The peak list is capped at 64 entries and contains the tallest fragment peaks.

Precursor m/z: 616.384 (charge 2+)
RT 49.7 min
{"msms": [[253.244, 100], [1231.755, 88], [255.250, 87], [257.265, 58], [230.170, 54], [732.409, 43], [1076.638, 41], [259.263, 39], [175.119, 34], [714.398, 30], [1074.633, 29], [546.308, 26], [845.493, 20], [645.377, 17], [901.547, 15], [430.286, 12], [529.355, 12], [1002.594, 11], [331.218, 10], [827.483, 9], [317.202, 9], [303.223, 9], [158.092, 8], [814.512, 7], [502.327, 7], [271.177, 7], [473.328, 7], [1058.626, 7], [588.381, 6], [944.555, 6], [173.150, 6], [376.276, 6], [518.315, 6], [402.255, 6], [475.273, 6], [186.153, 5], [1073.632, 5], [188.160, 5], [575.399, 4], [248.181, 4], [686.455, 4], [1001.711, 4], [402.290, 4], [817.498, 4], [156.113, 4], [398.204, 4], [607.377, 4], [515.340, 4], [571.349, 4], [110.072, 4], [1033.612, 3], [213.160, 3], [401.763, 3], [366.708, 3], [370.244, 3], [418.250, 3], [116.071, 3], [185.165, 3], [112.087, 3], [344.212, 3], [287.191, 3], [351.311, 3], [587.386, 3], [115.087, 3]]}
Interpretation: [TMT6plex]-TSGAVSLVLR 99%
Mods: a TMT 6/10/11-plex tag on the N-terminus
Chemical formula: C51[13C]4H99N14[15N]O16
Monoisotopic mass: 1230.7499 Da
Backbone bonds with an ion: 9 of 9
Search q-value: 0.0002
Ion assignments:
Imm-R-NH3 112.087
y1-NH3+ 158.092
y1+ 175.119
whole tag 230.170
y2-NH3+ 271.177
a1+ 303.223
b1+ 331.218
y3-NH3+ 370.244
b2+ 418.250
b3+ 475.273
a4+ 518.315
b4+ 546.308
y5+ 587.386
precursor-H2O++ 607.377
b5+ 645.377
y6+ 686.455
b6-H2O+ 714.398
b6+ 732.409
y8+ 814.512
a7+ 817.498
b7-H2O+ 827.483
b7+ 845.493
y9+ 901.547
b8+ 944.555
precursor+ 1231.755

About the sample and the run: This one is from Lathyrus oleraceus subsp. oleraceus. Sample details: material: seed protein isolate. The peptides result from digestion with trypsin. Instrument: Q Exactive.